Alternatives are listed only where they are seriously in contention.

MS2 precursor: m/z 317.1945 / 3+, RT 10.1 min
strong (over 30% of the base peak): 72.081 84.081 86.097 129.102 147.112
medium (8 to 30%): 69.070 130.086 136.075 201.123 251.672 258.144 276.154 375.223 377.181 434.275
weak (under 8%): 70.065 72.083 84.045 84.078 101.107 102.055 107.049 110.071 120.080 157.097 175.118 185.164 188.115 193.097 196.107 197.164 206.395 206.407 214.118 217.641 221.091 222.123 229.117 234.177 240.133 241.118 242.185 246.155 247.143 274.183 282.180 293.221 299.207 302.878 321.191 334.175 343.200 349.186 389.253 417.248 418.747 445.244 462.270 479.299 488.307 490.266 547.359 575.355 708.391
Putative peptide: IKGYIVEK (confident, 99%)
Modifications: none
Precursor error: -2.9 ppm
Intensity explained: 76%
Cleavages seen: 7 of 7
Protein: Titin (Ttn, A2ASS6)
Protein's organism: Mus musculus
Order not shown by the fragments: none
Marked peaks:
86.097,immonium L/I
84.081,immonium K-NH3
129.102,y1-H2O
72.081,immonium V
147.112,y1
258.144,y2-H2O
375.223,y3
130.086,y1-NH3
434.275,a4
276.154,y2
201.123,internal VE-CO
136.075,immonium Y
193.097,internal GY-CO
462.270,b4
229.117,internal VE
349.186,internal KGY
242.185,b2
102.055,immonium E
221.091,internal GY
334.175,internal GYI
84.045,immonium E-H2O
282.180,b3-NH3
488.307,y4
418.747,y7^2+
101.107,immonium K
188.115,y3^2+
445.244,b4-NH3
708.391,y6
575.355,b5
547.359,a5
299.207,b3

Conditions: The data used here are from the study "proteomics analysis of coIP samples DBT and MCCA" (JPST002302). Organism: Mus musculus. Sample conditions: treatment: anti-MCCA antibody pull-down. Proteolysis was carried out with trypsin. The mass spectrometer used was Q Exactive, with HCD as the fragmentation method.